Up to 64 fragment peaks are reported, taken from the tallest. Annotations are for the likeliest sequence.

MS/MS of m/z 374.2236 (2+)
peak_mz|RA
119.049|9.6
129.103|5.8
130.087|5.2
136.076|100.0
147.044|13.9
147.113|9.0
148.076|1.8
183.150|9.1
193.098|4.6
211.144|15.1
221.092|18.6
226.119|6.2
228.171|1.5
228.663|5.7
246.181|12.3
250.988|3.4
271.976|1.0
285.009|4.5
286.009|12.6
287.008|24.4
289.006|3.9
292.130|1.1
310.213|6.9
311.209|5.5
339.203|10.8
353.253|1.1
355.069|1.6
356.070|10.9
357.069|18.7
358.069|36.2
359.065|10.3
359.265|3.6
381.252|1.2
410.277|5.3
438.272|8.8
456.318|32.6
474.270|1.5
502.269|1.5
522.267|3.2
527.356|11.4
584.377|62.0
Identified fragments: 129.103 -> y1-H2O, 130.087 -> y1-NH3, 136.076 -> imm. Y, 147.113 -> y1, 183.150 -> PL-CO internal, 193.098 -> a2, 211.144 -> PL internal, 221.092 -> b2, 226.119 -> GAP internal, 228.171 -> y2-H2O, 228.663 -> y4(2+), 246.181 -> y2, 292.130 -> b3, 310.213 -> PLV internal, 339.203 -> GAPL internal, 359.265 -> y3, 381.252 -> APLV internal, 456.318 -> y4, 474.270 -> a5, 502.269 -> b5, 527.356 -> y5, 584.377 -> y6
Likeliest peptide: YGAPLVK (0.99)
Modified residues: none | Molecular formula: C36H58N8O9 | Precursor mass error: -0.0 ppm | Neutral mass: 746.433 Da

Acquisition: Source species: Homo sapiens. Frag. method: HCD.